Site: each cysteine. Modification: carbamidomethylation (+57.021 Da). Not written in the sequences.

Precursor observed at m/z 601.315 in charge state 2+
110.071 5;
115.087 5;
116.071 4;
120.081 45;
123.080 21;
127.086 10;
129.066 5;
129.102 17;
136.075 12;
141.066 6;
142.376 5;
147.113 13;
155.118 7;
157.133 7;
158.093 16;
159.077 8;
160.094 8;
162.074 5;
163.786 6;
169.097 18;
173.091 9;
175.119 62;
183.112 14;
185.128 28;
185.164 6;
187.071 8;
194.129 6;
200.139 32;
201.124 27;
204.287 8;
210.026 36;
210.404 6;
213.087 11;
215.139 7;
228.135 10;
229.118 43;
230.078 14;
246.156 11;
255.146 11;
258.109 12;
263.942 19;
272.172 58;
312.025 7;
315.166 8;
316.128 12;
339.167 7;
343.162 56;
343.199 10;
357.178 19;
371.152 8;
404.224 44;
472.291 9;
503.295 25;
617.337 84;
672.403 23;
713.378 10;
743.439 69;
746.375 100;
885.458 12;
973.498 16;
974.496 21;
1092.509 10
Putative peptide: LDNLENVSAAR
Confidence: 0.99
Chemical formula: C49H84N16O19
Calculated mass: 1200.6099 Da
Matched intensity: 48%
Cleavages seen: 8 of 10
Residues the ladder does not order: L1-D2, S8-A9
Fragment matches: internal SA-H2O 141.066; y1-NH3 158.093; internal SA 159.077; y1 175.119; internal NL-CO 200.139; a2 201.124; internal NL 228.135; b2 229.118; internal DN 230.078; y2 246.156; a3 315.166; internal NLE-H2O 339.167; b3 343.162; internal NLE 357.178; y4 404.224; y5 503.295; y6 617.337; y7 746.375; y9 973.498

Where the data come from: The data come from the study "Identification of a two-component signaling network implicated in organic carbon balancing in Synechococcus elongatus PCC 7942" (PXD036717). The sample derives from Synechococcus elongatus PCC 7942 = FACHB-805. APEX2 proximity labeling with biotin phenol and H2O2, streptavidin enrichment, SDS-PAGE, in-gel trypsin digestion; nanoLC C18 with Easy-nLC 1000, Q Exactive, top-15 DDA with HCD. Conditions of this sample: strain: PCC 7942; material: cells; genotype: sucrose export strain (CscB-SPS); extract: streptavidin-enriched biotinylated proteins; comparison: RpaA-APEX2 bait versus parent strain without fusion. Digested with trypsin. Acquisition was done on Q Exactive. Note that fragments of known charge are reported as if singly charged.